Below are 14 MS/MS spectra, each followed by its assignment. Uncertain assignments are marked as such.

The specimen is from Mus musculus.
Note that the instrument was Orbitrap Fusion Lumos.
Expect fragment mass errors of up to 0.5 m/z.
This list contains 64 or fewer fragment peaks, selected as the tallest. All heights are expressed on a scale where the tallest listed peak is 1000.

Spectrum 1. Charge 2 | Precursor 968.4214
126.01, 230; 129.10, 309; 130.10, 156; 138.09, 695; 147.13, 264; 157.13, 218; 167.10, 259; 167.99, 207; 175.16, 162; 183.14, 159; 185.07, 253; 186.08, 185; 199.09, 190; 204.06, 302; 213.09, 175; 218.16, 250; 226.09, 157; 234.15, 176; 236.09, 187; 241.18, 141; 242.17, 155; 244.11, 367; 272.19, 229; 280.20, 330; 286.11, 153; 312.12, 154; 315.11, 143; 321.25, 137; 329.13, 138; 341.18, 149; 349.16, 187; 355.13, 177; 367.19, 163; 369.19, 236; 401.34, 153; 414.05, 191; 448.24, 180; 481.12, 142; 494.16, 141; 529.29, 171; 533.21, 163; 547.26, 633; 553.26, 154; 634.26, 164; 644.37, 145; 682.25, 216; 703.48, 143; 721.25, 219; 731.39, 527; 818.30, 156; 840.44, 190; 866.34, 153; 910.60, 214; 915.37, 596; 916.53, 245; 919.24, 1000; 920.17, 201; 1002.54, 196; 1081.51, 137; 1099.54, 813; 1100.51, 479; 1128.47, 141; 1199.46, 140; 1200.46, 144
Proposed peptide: MGPSSS[+79.9663]PIPSPSPSPTDSK
Probability correct: 70%
Also possible: MGPSS[+79.9663]SPIPSPSPSPTDSK 20%; MGPS[+79.9663]SSPIPSPSPSPTDSK 10%
Measured neutral mass: 1934.828 Da
Matched peaks for the leading candidate: 147.13 is y1, 234.15 is y2, 349.16 is y3, 547.26 is y5, 634.26 is y6, 731.39 is y7, 818.30 is y8, 915.37 is y9, 1002.54 is y10, 1099.54 is y11, 286.11 is b3, 129.10 is y1-H2O, 1081.51 is y11-H2O, 355.13 is b4-H2O, 529.29 is b6-H3PO4 or y5-H2O, 919.24 is precursor-H3PO4++, 916.53 is y9 M+1, 1100.51 is y11 M+1

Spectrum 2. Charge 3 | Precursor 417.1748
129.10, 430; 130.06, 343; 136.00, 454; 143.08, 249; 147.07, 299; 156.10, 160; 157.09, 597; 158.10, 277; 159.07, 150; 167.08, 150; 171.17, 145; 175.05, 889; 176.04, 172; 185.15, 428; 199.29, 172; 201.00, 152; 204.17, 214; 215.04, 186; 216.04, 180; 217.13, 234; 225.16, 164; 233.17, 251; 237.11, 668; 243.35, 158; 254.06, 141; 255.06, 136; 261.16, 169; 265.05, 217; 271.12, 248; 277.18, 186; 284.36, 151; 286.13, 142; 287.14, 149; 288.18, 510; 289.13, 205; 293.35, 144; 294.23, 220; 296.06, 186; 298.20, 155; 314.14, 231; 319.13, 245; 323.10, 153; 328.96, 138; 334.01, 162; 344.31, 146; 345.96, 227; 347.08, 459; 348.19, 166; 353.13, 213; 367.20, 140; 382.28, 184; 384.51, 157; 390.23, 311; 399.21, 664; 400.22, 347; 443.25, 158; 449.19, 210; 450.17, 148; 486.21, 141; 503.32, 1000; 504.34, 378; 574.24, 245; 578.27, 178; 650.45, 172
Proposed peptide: TYS[+79.9663]DEASQLR
Probability correct: 80%
Also possible: T[+79.9663]YSDEASQLR 20%
Measured neutral mass: 1248.503 Da
Matched peaks for the leading candidate: 175.05 is y1, 288.18 is y2, 503.32 is y4, 574.24 is y5, 265.05 is b2, 157.09 is y1-H2O, 334.01 is b3-H3PO4, 449.19 is b4-H3PO4, 237.11 is a2, 136.00 is immonium Y, 504.34 is y4 M+1

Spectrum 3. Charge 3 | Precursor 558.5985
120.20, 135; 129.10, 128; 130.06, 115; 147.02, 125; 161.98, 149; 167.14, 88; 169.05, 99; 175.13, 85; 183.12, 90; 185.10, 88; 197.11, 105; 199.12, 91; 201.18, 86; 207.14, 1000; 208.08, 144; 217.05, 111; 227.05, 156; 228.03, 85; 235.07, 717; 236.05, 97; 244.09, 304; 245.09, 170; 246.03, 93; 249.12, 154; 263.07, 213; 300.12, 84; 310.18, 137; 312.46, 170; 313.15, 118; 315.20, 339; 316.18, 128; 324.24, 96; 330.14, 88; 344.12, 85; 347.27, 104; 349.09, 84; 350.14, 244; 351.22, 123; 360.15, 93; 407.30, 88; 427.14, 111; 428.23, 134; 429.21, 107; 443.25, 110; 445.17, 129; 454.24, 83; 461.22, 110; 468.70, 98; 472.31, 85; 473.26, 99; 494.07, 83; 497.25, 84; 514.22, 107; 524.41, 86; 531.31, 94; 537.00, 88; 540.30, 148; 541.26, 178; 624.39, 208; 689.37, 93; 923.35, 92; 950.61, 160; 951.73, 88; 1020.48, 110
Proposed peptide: SFDFEGSLS[+79.9663]PVIAPK
Probability correct: 95%
Chemical formula: C74H113N16O26P
Measured neutral mass: 1672.774 Da
Matched peaks: 147.02 is y1, 244.09 is y2, 315.20 is y3, 428.23 is y4, 624.39 is y6, 235.07 is b2, 350.14 is b3, 497.25 is b4, 129.10 is y1-H2O, 227.05 is y2-NH3, 347.27 is y7-H3PO4++, 540.30 is y11-H3PO4++, 217.05 is b2-H2O, 207.14 is a2

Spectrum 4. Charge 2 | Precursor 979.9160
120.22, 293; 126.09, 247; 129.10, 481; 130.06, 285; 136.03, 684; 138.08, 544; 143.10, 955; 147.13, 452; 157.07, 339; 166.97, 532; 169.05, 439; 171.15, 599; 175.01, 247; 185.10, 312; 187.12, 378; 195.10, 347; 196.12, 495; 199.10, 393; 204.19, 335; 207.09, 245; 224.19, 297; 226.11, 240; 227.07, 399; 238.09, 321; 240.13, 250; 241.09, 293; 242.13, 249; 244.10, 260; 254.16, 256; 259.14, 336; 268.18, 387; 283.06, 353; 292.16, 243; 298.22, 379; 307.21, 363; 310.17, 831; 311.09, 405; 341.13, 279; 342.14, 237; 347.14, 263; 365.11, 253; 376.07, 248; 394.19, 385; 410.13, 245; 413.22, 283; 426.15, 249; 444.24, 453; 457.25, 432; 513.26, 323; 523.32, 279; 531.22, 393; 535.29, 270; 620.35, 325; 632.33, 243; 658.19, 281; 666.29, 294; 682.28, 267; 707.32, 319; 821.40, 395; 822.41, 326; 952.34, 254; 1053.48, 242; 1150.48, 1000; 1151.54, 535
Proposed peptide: GLEGSPST[+79.9663]PTMNSYFYK
Probability correct: 70%
Also possible: GLEGSPS[+79.9663]TPTMNSYFYK 15%; GLEGS[+79.9663]PSTPTMNSYFYK 15%
Measured neutral mass: 1957.817 Da
Matched peaks for the leading candidate: 147.13 is y1, 310.17 is y2, 457.25 is y3, 620.35 is y4, 707.32 is y5, 821.40 is y6, 952.34 is y7, 1053.48 is y8, 1150.48 is y9, 666.29 is y10++, 171.15 is b2, 444.24 is b5, 129.10 is y1-H2O, 292.16 is y2-H2O, 426.15 is b5-H2O, 523.32 is b6-H2O, 143.10 is a2, 513.26 is a6, 120.22 is immonium F, 136.03 is immonium Y, 1151.54 is y9 M+1

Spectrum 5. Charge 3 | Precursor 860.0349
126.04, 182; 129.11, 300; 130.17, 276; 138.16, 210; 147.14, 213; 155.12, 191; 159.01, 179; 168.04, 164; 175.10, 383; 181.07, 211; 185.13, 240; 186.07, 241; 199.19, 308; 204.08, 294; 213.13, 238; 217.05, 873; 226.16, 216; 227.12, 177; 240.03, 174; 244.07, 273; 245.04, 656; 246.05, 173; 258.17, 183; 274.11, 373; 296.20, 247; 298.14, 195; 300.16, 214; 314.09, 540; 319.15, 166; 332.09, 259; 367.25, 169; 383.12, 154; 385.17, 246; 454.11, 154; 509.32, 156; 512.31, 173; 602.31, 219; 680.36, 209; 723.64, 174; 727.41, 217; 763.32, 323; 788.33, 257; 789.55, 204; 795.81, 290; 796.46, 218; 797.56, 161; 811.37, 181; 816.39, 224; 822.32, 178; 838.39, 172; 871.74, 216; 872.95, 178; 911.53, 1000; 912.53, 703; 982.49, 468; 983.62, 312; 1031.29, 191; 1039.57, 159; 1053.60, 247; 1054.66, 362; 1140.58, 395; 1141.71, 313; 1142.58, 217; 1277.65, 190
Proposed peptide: no peptide assigned
Measured neutral mass: 2577.083 Da

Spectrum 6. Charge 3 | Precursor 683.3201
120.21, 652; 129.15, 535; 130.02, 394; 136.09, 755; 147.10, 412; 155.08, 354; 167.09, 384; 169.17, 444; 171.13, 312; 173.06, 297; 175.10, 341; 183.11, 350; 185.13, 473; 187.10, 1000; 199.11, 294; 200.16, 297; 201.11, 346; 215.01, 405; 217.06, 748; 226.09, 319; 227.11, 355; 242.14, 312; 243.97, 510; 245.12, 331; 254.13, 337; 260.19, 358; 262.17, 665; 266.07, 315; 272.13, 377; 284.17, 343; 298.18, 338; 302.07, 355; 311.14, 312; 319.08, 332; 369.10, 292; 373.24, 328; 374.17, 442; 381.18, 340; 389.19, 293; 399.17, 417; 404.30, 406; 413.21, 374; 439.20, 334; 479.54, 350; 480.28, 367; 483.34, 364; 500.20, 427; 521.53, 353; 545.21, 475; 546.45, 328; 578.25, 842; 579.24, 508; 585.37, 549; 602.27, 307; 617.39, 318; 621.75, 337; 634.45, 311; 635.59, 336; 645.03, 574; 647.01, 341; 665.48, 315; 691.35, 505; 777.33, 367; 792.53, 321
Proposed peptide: FNGEDVDTIS[+79.9663]PTLGFNIK at M+1
Probability correct: 95%
Chemical formula: C88H136N21O33P
Measured neutral mass: 2046.938 Da (M+1 peak)
Matched peaks: 147.10 is y1, 260.19 is y2, 374.17 is y3, 578.25 is y5, 691.35 is y6, 792.53 is y7, 585.37 is y10++, 319.08 is b3, 777.33 is b7, 389.19 is b7++, 242.14 is y2-H2O

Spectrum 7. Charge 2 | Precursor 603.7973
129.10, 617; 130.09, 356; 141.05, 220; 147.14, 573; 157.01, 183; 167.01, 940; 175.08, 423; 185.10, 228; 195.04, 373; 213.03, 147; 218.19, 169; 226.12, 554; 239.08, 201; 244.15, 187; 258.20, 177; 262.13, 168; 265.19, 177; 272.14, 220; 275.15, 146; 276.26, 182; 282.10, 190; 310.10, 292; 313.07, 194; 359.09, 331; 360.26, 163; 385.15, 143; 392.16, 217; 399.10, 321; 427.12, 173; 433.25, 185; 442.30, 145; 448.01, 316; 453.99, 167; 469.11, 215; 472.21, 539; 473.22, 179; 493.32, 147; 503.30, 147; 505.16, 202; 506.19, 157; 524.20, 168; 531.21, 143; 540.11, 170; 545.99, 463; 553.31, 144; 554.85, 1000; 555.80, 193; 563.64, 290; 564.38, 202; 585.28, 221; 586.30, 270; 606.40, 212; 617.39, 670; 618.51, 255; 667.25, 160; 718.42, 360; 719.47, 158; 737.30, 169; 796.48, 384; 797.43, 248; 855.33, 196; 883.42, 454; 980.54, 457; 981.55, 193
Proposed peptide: KPSPSAS[+79.9663]PTVR
Probability correct: 90%
Also possible: KPSPS[+79.9663]ASPTVR 10%
Chemical formula: C48H84N15O19P
Measured neutral mass: 1205.580 Da
Matched peaks for the leading candidate: 175.08 is y1, 472.21 is y4, 448.01 is y8++, 226.12 is b2, 313.07 is b3, 157.01 is y1-H2O, 796.48 is y8-H3PO4, 883.42 is y9-H3PO4, 980.54 is y10-H3PO4, 392.16 is b4-H2O, 399.10 is y7++ or y8-H3PO4++, 554.85 is precursor-H3PO4++, 473.22 is y4 M+1

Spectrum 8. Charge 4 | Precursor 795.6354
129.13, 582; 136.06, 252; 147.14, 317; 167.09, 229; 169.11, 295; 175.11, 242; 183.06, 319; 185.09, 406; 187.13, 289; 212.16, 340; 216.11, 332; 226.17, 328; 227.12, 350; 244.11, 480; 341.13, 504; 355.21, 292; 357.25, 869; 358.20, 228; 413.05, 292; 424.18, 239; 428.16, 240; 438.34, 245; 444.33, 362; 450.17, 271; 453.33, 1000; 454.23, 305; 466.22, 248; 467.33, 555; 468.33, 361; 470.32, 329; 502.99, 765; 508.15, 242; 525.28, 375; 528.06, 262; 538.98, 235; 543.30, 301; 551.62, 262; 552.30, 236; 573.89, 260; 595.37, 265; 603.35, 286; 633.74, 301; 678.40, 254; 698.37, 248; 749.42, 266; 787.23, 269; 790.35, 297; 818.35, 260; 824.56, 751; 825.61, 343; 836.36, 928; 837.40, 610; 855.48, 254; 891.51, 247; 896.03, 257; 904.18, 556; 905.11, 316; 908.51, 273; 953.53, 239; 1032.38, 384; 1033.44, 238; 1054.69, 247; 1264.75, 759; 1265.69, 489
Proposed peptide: ITNHEDGS[+79.9663]PVNEPNETTPLTEPEKLPLK
Probability correct: 85%
Also possible: IT[+79.9663]NHEDGSPVNEPNETTPLTEPEKLPLK 10%
Chemical formula: C134H216N35O52P
Measured neutral mass: 3178.512 Da
Matched peaks for the leading candidate: 147.14 is y1, 357.25 is y3, 470.32 is y4, 824.56 is y7, 413.05 is y7++, 953.53 is y8, 1054.69 is y9, 528.06 is y9++, 1264.75 is y11, 855.48 is y15++, 904.18 is y16++, 603.35 is y16+++, 466.22 is b4, 595.37 is b5, 129.13 is y1-H2O, 836.36 is b8-H3PO4, 467.33 is b9-H3PO4++, 1032.38 is b10-H3PO4, 573.89 is b11-H3PO4++, 187.13 is a2, 438.34 is a4, 749.42 is b7-H2O or y20+++, 358.20 is y3 M+1, 825.61 is y7 M+1, 837.40 is b8-H3PO4 M+1, 1033.44 is b10-H3PO4 M+1, 1265.69 is y11 M+1

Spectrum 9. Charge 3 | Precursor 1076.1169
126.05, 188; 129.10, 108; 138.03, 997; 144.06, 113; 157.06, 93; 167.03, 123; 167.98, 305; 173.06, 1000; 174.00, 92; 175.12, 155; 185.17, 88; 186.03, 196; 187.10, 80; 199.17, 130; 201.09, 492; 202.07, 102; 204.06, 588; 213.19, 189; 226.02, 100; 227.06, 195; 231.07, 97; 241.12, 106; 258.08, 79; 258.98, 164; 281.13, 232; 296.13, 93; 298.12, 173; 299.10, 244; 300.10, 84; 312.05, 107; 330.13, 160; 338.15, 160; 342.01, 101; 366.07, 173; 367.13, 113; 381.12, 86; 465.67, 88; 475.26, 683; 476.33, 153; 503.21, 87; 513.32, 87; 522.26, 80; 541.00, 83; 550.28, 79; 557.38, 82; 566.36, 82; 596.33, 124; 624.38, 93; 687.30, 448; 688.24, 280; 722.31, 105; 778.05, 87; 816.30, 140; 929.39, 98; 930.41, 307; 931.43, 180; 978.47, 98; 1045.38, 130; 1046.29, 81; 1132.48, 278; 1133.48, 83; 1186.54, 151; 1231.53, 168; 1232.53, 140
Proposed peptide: TVEEPSNPEASSSTSVT[+79.9663]PDVSDNEPDHYR
Probability correct: 60%
Also possible: TVEEPSNPEASSSTS[+79.9663]VTPDVSDNEPDHYR 10%; TVEEPSNPEASSS[+79.9663]TSVTPDVSDNEPDHYR 5%; TVEEPS[+79.9663]NPEASSSTSVTPDVSDNEPDHYR 5%; another sequence or form 20%
Measured neutral mass: 3225.329 Da
Matched peaks for the leading candidate: 175.12 is y1, 338.15 is y2, 475.26 is y3, 687.30 is y5, 816.30 is y6, 930.41 is y7, 465.67 is y7++, 1045.38 is y8, 1132.48 is y9, 1231.53 is y10, 722.31 is y12++, 201.09 is b2, 330.13 is b3, 157.06 is y1-H2O, 1186.54 is y22-H3PO4++, 173.06 is a2, 476.33 is y3 M+1, 931.43 is y7 M+1, 1046.29 is y8 M+1, 1133.48 is y9 M+1, 1232.53 is y10 M+1

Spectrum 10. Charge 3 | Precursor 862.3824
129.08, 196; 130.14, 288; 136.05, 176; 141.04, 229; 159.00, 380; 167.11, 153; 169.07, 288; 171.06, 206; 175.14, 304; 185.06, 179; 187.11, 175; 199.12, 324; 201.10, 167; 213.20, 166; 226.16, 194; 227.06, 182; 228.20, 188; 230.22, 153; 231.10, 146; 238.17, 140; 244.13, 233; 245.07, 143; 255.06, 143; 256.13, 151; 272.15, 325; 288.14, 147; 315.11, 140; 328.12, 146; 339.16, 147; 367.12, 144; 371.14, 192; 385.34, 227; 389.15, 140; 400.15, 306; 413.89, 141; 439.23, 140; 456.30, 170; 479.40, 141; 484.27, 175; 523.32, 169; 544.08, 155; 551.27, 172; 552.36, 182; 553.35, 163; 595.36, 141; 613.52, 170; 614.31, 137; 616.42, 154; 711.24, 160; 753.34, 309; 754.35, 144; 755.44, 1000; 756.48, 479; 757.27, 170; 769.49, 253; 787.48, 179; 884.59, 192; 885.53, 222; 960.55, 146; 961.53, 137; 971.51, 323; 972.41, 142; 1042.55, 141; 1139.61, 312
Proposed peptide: no confident match
Measured neutral mass: 2584.125 Da

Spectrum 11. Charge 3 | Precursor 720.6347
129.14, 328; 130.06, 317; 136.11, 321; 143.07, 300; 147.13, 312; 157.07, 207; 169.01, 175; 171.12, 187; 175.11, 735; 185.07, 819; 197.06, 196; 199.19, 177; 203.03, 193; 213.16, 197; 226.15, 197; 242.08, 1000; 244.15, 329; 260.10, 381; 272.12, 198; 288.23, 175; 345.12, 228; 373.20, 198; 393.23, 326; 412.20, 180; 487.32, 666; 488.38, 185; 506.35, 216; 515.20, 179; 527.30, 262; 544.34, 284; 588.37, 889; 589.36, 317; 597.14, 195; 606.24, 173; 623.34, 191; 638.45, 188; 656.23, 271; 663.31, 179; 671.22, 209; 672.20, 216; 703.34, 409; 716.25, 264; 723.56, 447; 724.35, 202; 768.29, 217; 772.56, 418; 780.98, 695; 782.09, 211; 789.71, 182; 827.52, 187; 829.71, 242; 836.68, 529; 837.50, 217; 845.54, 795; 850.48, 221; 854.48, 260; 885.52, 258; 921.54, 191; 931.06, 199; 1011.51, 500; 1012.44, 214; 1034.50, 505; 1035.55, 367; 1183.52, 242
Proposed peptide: DSGLEDGRES[+79.9663]PSFDTPSQR
Probability correct: 98%
Chemical formula: C84H131N26O39P
Measured neutral mass: 2158.882 Da
Matched peaks: 175.11 is y1, 487.32 is y4, 244.15 is y4++, 588.37 is y5, 703.34 is y6, 850.48 is y7, 1034.50 is y9, 772.56 is y13++, 829.71 is y14++, 203.03 is b2, 260.10 is b3, 373.20 is b4, 1183.52 is y10-H2O, 723.56 is y13-H3PO4++, 780.98 is y14-H3PO4++, 845.54 is y15-H3PO4++, 185.07 is b2-H2O, 242.08 is b3-H2O, 515.20 is b10-H3PO4++ or y13+++, 656.23 is b7-H2O or b12++, 488.38 is y4 M+1, 589.36 is y5 M+1, 1035.55 is y9 M+1

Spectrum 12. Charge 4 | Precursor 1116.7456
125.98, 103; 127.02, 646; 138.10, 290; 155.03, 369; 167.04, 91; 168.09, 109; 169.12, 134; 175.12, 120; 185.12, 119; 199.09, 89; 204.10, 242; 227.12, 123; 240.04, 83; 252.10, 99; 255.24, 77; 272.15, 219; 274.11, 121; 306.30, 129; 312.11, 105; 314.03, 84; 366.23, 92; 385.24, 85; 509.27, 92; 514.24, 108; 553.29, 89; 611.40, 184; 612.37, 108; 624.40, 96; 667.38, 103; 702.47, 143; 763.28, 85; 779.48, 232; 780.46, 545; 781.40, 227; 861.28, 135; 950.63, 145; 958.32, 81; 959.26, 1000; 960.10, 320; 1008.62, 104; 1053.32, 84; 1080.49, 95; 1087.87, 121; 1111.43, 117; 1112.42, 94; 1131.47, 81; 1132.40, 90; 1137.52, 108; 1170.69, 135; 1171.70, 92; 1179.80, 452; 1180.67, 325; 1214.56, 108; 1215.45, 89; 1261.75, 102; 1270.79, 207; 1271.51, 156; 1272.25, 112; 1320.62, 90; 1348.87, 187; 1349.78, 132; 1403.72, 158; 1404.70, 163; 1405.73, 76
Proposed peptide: GPPSEDEGMDIHFEEGVLS[+79.9663]PSAADMRPEPPNSLDLNGSHPR
Probability correct: 95%
Chemical formula: C185H284N53O70PS2
Measured neutral mass: 4462.953 Da
Matched peaks: 175.12 is y1, 272.15 is y2, 553.29 is y5, 667.38 is y6, 780.46 is y7, 1008.62 is y9, 1403.72 is y13, 702.47 is y13++, 959.26 is y17++, 1087.87 is y20++, 1131.47 is y21++, 1179.80 is y22++, 155.03 is b2, 252.10 is b3, 255.24 is y2-NH3, 763.28 is y7-NH3, 1170.69 is y22-H2O++, 1270.79 is y24-H3PO4++, 1348.87 is y26-H3PO4++, 1132.40 is b22-H3PO4++, 127.02 is a2, 781.40 is y7 M+1

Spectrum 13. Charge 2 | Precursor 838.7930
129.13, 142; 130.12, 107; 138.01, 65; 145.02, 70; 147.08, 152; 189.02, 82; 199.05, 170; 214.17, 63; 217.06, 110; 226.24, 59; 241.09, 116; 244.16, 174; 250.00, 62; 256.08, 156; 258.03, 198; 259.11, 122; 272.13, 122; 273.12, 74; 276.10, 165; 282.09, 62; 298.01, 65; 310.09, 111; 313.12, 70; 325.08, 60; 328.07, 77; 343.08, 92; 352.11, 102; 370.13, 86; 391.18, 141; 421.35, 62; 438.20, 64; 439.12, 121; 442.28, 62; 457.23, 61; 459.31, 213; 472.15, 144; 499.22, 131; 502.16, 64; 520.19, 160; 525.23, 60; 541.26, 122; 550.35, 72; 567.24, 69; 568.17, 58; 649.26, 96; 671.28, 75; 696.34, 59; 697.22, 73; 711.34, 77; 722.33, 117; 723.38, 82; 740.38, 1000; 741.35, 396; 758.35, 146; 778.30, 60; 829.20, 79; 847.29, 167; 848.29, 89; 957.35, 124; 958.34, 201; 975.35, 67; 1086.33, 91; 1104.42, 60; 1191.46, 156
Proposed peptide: GGGSESEQS[+79.9663]EEEDEK
Probability correct: 85%
Also possible: GGGSES[+79.9663]EQSEEEDEK 10%
Chemical formula: C60H94N17O37P
Measured neutral mass: 1675.571 Da
Matched peaks for the leading candidate: 147.08 is y1, 276.10 is y2, 391.18 is y3, 520.19 is y4, 649.26 is y5, 778.30 is y6, 129.13 is y1-H2O, 258.03 is y2-H2O, 502.16 is y4-H2O, 847.29 is y7-H3PO4, 975.35 is y8-H3PO4, 1104.42 is y9-H3PO4, 1191.46 is y10-H3PO4, 241.09 is b4-H2O, 370.13 is b5-H2O, 457.23 is b6-H2O, 848.29 is y7-H3PO4 M+1

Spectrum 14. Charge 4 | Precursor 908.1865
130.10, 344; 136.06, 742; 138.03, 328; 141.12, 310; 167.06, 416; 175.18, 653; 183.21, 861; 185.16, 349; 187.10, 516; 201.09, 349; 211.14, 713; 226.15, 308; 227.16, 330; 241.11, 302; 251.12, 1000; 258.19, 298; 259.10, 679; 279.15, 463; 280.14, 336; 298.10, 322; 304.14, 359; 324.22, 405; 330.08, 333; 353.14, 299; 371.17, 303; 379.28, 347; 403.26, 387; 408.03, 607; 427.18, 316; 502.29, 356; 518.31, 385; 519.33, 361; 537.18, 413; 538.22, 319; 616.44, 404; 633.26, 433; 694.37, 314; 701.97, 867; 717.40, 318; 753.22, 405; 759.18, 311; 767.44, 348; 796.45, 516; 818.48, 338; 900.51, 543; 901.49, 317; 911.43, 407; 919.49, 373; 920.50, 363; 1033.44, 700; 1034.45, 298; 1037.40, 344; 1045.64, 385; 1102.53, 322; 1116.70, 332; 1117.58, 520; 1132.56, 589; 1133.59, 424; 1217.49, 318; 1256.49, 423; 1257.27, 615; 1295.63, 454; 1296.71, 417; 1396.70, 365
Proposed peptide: unassigned
Measured neutral mass: 3628.717 Da